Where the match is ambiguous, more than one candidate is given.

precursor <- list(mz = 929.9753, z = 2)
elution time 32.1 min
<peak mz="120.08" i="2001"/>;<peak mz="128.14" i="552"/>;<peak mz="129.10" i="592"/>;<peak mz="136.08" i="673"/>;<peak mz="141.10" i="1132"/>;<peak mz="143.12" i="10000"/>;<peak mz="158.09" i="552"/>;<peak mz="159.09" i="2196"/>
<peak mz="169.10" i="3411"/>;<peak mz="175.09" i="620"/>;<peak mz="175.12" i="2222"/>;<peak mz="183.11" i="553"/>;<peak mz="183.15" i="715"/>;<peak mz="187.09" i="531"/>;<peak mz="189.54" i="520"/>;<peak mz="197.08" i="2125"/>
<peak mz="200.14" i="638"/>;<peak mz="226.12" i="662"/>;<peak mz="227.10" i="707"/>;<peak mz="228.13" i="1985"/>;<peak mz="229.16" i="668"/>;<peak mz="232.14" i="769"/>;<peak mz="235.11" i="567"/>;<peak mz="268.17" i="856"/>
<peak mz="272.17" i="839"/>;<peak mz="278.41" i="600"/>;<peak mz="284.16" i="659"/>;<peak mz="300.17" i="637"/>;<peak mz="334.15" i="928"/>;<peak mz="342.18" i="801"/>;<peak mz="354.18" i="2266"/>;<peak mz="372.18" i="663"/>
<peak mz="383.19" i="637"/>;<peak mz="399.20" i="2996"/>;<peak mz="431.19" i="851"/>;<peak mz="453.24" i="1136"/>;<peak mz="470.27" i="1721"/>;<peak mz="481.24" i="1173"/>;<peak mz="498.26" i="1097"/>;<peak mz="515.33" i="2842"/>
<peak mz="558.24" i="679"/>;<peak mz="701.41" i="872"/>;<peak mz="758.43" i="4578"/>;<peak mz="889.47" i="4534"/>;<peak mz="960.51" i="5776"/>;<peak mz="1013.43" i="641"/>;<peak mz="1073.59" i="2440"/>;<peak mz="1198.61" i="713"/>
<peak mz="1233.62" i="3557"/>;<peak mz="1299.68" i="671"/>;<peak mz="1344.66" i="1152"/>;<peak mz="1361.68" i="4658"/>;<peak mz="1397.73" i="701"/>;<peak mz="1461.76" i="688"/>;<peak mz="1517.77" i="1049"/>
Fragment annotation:
mz,ion
175.12,y1
232.14,y2
515.33,y5
701.41,y6
758.43,y7
889.47,y8
960.51,y9
1073.59,y10
1233.62,y11
1361.68,y12
1517.77,y14
228.13,b2
342.18,b3
399.20,b4
498.26,b5
158.09,y1-NH3
1344.66,y12-NH3
481.24,b5-NH3
143.12,a1
200.14,a2
470.27,a5
159.09,imm. W
Putative peptide: [Carbamidomethyl]-LGNGVQC[Carbamidomethyl]LAMGWGLLGR - 0.55

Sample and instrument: Sample source (organism): Homo sapiens. The sample: material: sputum. Protein digestion was performed with trypsin. Acquisition instrument: Q Exactive HF.